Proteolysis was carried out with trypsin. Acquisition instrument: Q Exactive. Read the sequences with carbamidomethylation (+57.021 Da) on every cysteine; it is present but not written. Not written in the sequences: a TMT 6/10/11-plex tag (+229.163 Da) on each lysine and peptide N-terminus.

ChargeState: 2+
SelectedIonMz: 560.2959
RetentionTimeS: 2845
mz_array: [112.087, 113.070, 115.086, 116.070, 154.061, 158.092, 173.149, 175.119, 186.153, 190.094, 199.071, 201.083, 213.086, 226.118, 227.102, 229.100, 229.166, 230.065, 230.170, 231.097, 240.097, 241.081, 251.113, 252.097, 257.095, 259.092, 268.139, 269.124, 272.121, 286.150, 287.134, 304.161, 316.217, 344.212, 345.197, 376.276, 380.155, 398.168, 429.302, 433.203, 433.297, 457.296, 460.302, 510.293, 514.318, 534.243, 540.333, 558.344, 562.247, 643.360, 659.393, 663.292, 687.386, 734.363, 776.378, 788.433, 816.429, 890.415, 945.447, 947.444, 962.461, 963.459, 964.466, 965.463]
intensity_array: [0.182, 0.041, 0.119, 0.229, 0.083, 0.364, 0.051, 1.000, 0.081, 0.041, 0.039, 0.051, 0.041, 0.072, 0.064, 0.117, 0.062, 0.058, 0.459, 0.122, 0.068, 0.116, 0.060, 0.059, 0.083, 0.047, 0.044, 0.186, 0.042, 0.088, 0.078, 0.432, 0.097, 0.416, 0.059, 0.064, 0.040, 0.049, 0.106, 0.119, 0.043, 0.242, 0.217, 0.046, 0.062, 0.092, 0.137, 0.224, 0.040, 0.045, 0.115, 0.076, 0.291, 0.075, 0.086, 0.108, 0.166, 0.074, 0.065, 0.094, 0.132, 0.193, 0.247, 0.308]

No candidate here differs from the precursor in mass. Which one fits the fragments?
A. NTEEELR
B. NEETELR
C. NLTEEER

(C)
Ion types: b and y; matched: 3 for A, 3 for B and 11 for C.

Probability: 0.99
Peak assignments: R-NH3 immonium (112.087), y1-NH3 (158.092), y1 (175.119), internal-TE-H2O (213.086), intact tag (230.170), internal-TE (231.097), internal-EE-H2O (241.081), internal-EE (259.092), y2-H2O (286.150), y2-NH3 (287.134), y2 (304.161), a1 (316.217), b1 (344.212), a2 (429.302), y3 (433.203), b2 (457.296), b3-H2O (540.333), b3 (558.344), y4 (562.247), a4 (659.393), y5 (663.292), b4 (687.386), y6 (776.378), a5 (788.433), b5 (816.429)